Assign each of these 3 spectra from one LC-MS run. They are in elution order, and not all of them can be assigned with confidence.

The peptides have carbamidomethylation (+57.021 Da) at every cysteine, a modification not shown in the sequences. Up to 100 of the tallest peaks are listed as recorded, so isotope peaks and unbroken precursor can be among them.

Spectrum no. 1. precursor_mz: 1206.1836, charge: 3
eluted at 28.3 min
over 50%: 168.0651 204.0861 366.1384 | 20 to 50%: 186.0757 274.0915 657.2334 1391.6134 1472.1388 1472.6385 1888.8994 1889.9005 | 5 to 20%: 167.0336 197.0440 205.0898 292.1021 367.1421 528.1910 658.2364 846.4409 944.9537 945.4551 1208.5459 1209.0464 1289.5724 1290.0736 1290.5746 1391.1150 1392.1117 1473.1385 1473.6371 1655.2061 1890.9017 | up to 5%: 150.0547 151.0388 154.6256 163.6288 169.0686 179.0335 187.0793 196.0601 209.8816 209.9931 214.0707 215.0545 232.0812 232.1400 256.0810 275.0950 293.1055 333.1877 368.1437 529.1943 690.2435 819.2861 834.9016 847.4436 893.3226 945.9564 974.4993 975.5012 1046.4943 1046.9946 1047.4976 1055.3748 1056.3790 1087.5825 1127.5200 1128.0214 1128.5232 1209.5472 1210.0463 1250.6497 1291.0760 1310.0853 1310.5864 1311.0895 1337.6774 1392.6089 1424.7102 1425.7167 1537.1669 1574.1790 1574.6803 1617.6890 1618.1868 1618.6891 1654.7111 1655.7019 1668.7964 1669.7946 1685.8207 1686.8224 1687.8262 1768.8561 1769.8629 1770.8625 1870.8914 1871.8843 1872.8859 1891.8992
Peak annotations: 232.1400 (y2 +GR); 333.1877 (y3 +T); 846.4409 (y8); 974.4993 (y9 +Q); 1087.5825 (y10 +L); 1250.6497 (y11 +Y); 1337.6774 (y12 +S); 1424.7102 (y13 +S); 168.0651 (HexNAc-2H2O); 186.0757 (HexNAc-H2O); 204.0861 (HexNAc); 366.1384 (HexHexNAc); 528.1910 (Hex2HexNAc); 944.9537 (Y1(2+)); 1046.4943 (Y2(2+)); 1127.5200 (Y3(2+)); 1208.5459 (Y4(2+)); 1289.5724 (Y5(2+)); 1685.8207 (Y0); 1888.8994 (Y1); 169.0686 (HexNAc-2H2O 13C); 187.0793 (HexNAc-H2O 13C); 205.0898 (HexNAc 13C); 367.1421 (HexHexNAc 13C); 368.1437 (HexHexNAc 13C2); 529.1943 (Hex2HexNAc 13C); 847.4436 (y8 13C); 945.4551 (Y1(2+) 13C); 945.9564 (Y1(2+) 13C2); 975.5012 (y9 13C); 1046.9946 (Y2(2+) 13C); 1047.4976 (Y2(2+) 13C2); 1128.0214 (Y3(2+) 13C); 1128.5232 (Y3(2+) 13C2); 1209.0464 (Y4(2+) 13C); 1209.5472 (Y4(2+) 13C2); 1210.0463 (Y4(2+) 13C3); 1290.0736 (Y5(2+) 13C); 1290.5746 (Y5(2+) 13C2); 1291.0760 (Y5(2+) 13C3); 1425.7167 (y13 13C); 1686.8224 (Y0 13C); 1687.8262 (Y0 13C2); 1889.9005 (Y1 13C); 1890.9017 (Y1 13C2); 1891.8992 (Y1 13C3)
Candidate: FNSSYLQGTNQITGR with an N-glycan of about 1931 Da, composition not settled, probability 90%

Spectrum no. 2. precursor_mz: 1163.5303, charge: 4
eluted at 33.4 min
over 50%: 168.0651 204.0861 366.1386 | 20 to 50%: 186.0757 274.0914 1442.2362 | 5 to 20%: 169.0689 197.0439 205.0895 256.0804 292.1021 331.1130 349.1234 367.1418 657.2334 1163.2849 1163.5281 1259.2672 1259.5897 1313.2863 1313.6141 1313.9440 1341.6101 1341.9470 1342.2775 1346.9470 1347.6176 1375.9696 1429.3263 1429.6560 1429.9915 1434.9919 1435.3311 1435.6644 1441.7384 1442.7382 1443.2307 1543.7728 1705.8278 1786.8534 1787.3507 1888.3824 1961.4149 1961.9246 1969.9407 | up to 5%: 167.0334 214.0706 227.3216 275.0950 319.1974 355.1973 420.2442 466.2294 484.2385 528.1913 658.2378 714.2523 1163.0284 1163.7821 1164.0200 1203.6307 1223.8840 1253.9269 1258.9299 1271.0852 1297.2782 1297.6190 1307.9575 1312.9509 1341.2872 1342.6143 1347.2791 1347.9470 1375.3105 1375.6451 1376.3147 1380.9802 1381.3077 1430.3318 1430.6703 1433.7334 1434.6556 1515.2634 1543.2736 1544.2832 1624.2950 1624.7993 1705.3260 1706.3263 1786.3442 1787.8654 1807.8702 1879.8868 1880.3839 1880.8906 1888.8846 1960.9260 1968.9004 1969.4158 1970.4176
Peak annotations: 319.1974 (y3 +TAK); 420.2442 (y4 +T); 1203.6307 (y10); 168.0651 (HexNAc-2H2O); 186.0757 (HexNAc-H2O); 204.0861 (HexNAc); 366.1386 (HexHexNAc); 528.1913 (Hex2HexNAc); 1441.7384 (Y1(2+)); 1543.2736 (Y2(2+)); 1624.2950 (Y3(2+)); 1705.3260 (Y4(2+)); 1786.3442 (Y5(2+)); 1163.5281 (prec(4+)); 169.0689 (HexNAc-2H2O 13C); 205.0895 (HexNAc 13C); 367.1418 (HexHexNAc 13C); 1163.7821 (prec(4+) 13C); 1442.2362 (Y1(2+) 13C); 1442.7382 (Y1(2+) 13C2); 1443.2307 (Y1(2+) 13C3); 1543.7728 (Y2(2+) 13C); 1544.2832 (Y2(2+) 13C2); 1624.7993 (Y3(2+) 13C); 1705.8278 (Y4(2+) 13C); 1706.3263 (Y4(2+) 13C2); 1786.8534 (Y5(2+) 13C); 1787.3507 (Y5(2+) 13C2); 1787.8654 (Y5(2+) 13C3)
Candidate: MVSHHNLTTGATLINEQWLLTTAK carrying about 1972 Da of N-glycan of unsettled composition, probability 90%

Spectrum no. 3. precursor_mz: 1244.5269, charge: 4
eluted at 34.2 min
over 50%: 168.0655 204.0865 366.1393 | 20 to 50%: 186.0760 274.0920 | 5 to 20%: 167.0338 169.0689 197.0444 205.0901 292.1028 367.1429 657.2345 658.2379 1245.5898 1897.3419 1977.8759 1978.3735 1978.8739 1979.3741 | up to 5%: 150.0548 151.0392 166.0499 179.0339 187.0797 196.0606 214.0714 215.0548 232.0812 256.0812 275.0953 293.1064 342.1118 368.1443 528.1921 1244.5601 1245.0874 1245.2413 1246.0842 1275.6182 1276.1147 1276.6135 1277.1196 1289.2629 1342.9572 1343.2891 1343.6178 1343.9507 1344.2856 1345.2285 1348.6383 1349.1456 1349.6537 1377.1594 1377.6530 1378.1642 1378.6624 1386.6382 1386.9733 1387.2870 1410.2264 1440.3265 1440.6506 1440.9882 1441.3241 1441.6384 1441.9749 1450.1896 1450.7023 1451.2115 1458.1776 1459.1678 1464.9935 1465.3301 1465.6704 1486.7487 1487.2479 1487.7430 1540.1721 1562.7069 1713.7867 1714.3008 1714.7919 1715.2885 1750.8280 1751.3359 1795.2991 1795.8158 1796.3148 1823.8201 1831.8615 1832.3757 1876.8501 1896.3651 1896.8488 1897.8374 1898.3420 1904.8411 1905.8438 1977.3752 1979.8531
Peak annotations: no ion series assigned
Candidate: no reliable match

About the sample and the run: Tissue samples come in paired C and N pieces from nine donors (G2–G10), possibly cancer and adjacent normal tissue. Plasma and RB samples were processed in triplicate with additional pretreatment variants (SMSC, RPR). The proteins underwent trypsin digestion. Peptides were fragmented with HCD.